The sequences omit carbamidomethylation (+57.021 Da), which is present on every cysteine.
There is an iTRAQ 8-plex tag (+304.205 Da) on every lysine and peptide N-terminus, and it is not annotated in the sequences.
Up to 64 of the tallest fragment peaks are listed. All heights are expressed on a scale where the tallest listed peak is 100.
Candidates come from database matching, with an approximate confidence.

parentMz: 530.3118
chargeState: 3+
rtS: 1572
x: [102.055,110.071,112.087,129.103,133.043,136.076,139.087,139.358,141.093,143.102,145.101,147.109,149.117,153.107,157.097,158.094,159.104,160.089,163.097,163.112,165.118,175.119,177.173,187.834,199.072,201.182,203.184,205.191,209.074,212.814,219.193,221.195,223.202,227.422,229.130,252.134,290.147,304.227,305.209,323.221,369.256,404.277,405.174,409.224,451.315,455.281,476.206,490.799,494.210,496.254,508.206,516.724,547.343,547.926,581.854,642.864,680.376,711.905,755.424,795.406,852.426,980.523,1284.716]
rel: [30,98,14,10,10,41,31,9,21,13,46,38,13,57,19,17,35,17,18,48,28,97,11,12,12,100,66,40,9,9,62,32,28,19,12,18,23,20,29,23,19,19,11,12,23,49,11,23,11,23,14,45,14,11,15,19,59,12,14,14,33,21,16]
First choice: KGDAISYAR [high]
PTMs: only the fixed ones
Precursor error: -3.7 ppm
Bond coverage: 7 of 8
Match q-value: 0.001
Ion assignments: 112.087 imm R-17, 136.076 imm Y, 158.094 y1-17, 175.119 y1, 229.130 y2-17, 369.256 b1^2, 409.224 y3, 455.281 b3^2, 490.799 b4^2, 496.254 y4, 547.343 b5^2, 581.854 b6-18^2, 680.376 y6, 795.406 y7, 852.426 y8

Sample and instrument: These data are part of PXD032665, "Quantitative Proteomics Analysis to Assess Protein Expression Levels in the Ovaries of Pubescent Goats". Source organism: Capra hircus. Recorded for this sample: strain: Anhui white goat; material: ovary; itraq mix: prepubertal and pubertal ovaries. Digested with trypsin. Source instrument: Q Exactive HF.